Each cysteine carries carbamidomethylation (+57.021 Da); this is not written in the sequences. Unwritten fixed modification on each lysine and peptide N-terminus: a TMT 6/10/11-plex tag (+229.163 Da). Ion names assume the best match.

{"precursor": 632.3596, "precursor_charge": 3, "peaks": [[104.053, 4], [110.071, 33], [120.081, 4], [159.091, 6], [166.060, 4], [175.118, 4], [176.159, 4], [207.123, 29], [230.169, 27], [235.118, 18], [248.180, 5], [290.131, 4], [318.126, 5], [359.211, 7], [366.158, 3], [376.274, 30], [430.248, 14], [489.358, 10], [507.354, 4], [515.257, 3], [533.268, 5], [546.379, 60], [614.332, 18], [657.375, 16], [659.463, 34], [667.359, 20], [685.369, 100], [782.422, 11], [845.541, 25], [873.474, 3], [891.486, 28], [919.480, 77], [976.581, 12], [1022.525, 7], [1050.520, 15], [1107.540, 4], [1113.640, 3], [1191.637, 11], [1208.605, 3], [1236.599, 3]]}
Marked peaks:
376.274	y1
489.358	y2
546.379	y3
659.463	y4
845.541	y5
976.581	y6
1113.640	y7
359.211	b1
430.248	b2
614.332	b4
685.369	b5
782.422	b6
919.480	b7
1050.520	b8
1236.599	b9
667.359	b5-H2O
657.375	a5
891.486	a7
1022.525	a8
1208.605	a9
207.123	PH-CO internal
235.118	PH internal
290.131	MW-CO internal
318.126	MW internal
366.158	PHM internal
104.053	Imm-M
110.071	Imm-H
159.091	Imm-W
230.169	tag ion
Top hit: EAPSAPHMWIGLK
Estimated probability: 0.99
Mods: only the fixed ones; Mass error: +1.5 ppm; Matched intensity: 92%; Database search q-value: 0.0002; Source protein: C-type lectin domain-containing protein (NEMVEDRAFT_v1g102786, A7S362); Position in protein: 55-67; Measured neutral mass: 1894.057 Da; Residues the ladder does not order: P3-S4

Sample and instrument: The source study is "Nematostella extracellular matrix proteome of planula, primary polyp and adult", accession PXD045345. organism=Nematostella vectensis. Experimental condition: material: decellularized mesoglea (extracellular matrix). Digestion protease: trypsin. Mass spectrometer: Q Exactive.